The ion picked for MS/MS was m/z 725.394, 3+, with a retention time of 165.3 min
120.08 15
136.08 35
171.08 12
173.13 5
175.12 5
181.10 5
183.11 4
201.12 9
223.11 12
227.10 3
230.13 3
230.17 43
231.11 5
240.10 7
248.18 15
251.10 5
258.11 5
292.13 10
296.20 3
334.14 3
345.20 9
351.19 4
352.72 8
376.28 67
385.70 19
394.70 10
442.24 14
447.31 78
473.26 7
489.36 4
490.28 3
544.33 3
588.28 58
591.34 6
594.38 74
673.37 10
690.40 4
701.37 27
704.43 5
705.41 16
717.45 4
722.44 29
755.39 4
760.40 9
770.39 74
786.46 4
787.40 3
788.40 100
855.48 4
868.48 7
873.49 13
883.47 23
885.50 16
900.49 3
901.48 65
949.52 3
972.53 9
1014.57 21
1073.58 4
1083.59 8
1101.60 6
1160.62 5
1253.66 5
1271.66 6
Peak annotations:
* 120.08 = imm(F)
* 136.08 = imm(Y)
* 173.13 = internal LS-CO
* 183.11 = internal LS-H2O
* 201.12 = internal LS
* 223.11 = internal SY-CO
* 230.17 = tag ion
* 251.10 = internal SY
* 292.13 = internal YQ
* 345.20 = b1
* 376.28 = y1
* 447.31 = y2
* 473.26 = b2
* 588.28 = b3
* 594.38 = y3
* 701.37 = b4
* 704.43 = y4-H2O
* 705.41 = y4-NH3
* 722.44 = y4
* 760.40 = a5
* 770.39 = b5-H2O
* 788.40 = b5
* 868.48 = y5-NH3
* 873.49 = a6
* 883.47 = b6-H2O
* 885.50 = y5
* 901.48 = b6
* 972.53 = y6
* 1014.57 = b7
* 1073.58 = y7
* 1083.59 = b8-H2O
* 1101.60 = b8
* 1160.62 = y8
* 1271.66 = b10-H2O
Interpretation: (tmt)-DQDLSILSTSYQFAK(tmt)
Match probability: 99%
Lower-ranked matches: nothing close
PTMs: a TMT 6/10/11-plex tag on the N-terminus and a TMT 6/10/11-plex tag on K15
Matched intensity: 83%
Bonds covered: 14 of 14
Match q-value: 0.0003
Measured neutral mass: 2173.160 Da
Stretches of unproven order: none
Likely also present: (tmt)-SVQEIAEQLLLENHPAR [z=3] - y1 175.12, b3 544.33, b4 673.37, b5 786.46, y8 949.52

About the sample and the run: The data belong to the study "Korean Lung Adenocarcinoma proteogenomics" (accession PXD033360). The sample was prepared from Homo sapiens. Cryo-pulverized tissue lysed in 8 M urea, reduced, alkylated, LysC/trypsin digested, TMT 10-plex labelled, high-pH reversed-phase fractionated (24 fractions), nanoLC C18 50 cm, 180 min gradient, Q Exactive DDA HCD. Recorded for this sample: material: lung tissue; clinical group: never-smoker lung adenocarcinoma without EGFR or ALK alteration; extract: tryptic peptides, high-pH reversed-phase fraction, global proteome; fraction: 22. The digestion used trypsin. Instrument and fragmentation method: Q Exactive, HCD.